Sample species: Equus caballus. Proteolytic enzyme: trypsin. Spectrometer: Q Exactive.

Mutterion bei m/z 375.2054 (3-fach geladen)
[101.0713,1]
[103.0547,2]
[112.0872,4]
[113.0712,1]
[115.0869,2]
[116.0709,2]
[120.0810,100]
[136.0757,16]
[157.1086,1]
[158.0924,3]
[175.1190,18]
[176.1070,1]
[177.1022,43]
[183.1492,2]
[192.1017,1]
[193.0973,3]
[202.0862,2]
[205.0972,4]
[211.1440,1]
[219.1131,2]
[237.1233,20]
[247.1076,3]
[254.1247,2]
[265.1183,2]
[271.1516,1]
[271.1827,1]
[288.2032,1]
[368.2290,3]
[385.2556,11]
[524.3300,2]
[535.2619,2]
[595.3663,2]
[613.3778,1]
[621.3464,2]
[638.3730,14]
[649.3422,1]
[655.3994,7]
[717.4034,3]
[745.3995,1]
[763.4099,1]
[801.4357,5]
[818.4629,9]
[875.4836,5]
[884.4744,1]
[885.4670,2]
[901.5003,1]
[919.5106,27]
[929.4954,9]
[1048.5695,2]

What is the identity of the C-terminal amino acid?
Arginine, i.e. R.

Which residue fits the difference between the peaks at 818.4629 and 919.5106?
They sit 101.0477 apart, and that matches threonine (T) (residue mass 101.0477).

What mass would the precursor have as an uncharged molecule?
Computed: 1122.594 Da. Method: (m/z − 1.00728) × 3.

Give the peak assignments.
immonium F (120.0810), a2 (177.1022), y7 (919.5106), internal-TY-28 (237.1233), y1 (175.1190), immonium Y (136.0757), y5-17 (638.3730), y3 (385.2556), y6 (818.4629), y5 (655.3994), y6-17 (801.4357), b2 (205.0972), immonium R-17 (112.0872), y3-17 (368.2290), internal-TY-18 (247.1076), y1-17 (158.0924), y4-17 (524.3300), internal-TYNR (535.2619), y8-18 (1048.5695), internal-TY (265.1183), internal-PL-28 (183.1492), y7-18 (901.5003), internal-NR (271.1516), y2 (288.2032), y4(2+) (271.1827), internal-PL (211.1440), y1-18 (157.1086)

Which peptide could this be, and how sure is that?
#1 GFTYNRPLR - near certain

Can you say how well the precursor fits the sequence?
m/z calculated: 375.2051. Resulting error: +0.8 ppm.

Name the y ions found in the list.
y1, y2, y3, y4, y5, y6 and y7.